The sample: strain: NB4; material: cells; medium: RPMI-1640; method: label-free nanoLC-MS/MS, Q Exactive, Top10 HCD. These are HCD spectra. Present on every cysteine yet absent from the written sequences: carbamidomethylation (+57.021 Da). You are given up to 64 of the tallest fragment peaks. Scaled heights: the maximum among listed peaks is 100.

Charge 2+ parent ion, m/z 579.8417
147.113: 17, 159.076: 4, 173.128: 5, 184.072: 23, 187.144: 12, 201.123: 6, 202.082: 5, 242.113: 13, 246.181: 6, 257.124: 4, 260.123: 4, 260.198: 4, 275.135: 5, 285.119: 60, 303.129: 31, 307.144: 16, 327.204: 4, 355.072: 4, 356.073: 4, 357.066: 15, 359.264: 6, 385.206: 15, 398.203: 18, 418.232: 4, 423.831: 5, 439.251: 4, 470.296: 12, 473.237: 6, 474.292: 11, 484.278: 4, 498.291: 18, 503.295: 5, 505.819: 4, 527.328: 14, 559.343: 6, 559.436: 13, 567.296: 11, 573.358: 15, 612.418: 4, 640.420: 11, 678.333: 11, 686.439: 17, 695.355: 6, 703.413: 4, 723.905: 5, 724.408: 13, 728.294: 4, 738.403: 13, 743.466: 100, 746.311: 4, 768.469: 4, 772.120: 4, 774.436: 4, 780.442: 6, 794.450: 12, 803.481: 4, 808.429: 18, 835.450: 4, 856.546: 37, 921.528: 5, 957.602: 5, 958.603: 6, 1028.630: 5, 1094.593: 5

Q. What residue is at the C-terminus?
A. Lysine, written K.

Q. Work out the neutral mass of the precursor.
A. With 1.00728 as the proton mass, (m/z − 1.00728) × 2 = 1157.669 Da.

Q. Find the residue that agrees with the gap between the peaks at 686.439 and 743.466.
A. For a gap of 57.027, the match is glycine (G), with residue mass 57.021.

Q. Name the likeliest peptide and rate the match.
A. [+43.0058]-SATLGLVDIVK (firm)

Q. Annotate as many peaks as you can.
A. y1 (147.113), b2-H2O (184.072), b2 (202.082), y2 (246.181), a3 (275.135), b3-H2O (285.119), b3 (303.129), y3 (359.264), GLVD internal (385.206), b4-H2O (398.203), y9-H2O^2 (470.296), b5 (473.237), y4 (474.292), y10-H2O^2 (505.819), y5 (573.358), y6 (686.439), y7 (743.466), y8 (856.546), y9 (957.602), y9 M+1 (958.603), y10 (1028.630)

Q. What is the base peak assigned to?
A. At m/z 743.466: y7, corresponding to the last 7 residues (GLVDIVK), charge 1+.

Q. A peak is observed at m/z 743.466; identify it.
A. Peak m/z 743.466 -> y7: the last 7 residues (GLVDIVK), charge 1+.

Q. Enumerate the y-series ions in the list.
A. y1, y2, y3, y4, y5, y6, y7, y8, y9 and y10.

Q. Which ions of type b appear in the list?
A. b2, b3 and b5.